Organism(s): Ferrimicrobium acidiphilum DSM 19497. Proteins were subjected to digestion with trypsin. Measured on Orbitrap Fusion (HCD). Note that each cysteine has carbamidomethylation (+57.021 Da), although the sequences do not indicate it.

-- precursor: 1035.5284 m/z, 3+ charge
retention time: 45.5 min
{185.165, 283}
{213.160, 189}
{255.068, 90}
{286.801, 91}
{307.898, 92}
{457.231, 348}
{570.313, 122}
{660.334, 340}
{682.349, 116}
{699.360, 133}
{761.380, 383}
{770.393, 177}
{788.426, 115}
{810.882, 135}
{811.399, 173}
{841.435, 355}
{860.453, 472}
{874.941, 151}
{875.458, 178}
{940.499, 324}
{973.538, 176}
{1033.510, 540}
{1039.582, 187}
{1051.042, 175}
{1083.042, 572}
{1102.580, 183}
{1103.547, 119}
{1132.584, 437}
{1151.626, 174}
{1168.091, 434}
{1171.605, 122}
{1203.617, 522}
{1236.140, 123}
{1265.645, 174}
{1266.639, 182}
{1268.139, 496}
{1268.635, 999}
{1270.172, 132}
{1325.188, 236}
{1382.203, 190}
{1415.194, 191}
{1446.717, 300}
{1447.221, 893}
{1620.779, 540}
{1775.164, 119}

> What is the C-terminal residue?
R (arginine).

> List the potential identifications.
VIEDIEAAVVGM(+15.99)LKPEYEEIVTGEAEVR
Confidence in the match: 0.98

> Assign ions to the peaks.
a2 at 185.165 | b2 at 213.160 | b4 at 457.231 | b5 at 570.313 | y6 at 660.334 | b6 at 699.360 | y7 at 761.380 | b7 at 770.393 | y14(2+) at 810.882 | b8 at 841.435 | y8 at 860.453 | y15(2+) at 874.941 | b9 at 940.499 | y9 at 973.538 | y18(2+) at 1033.510 | b10 at 1039.582 | y19-CH4SO(2+) at 1051.042 | y19(2+) at 1083.042 | y10 at 1102.580 | y20(2+) at 1132.584 | y21(2+) at 1168.091 | y22(2+) at 1203.617 | y23-CH4SO(2+) at 1236.140 | y23(2+) at 1268.139 | y23(2+) isotope at 1268.635 | y25(2+) at 1382.203 | y26(2+) at 1446.717 | y26(2+) isotope at 1447.221 | y14 at 1620.779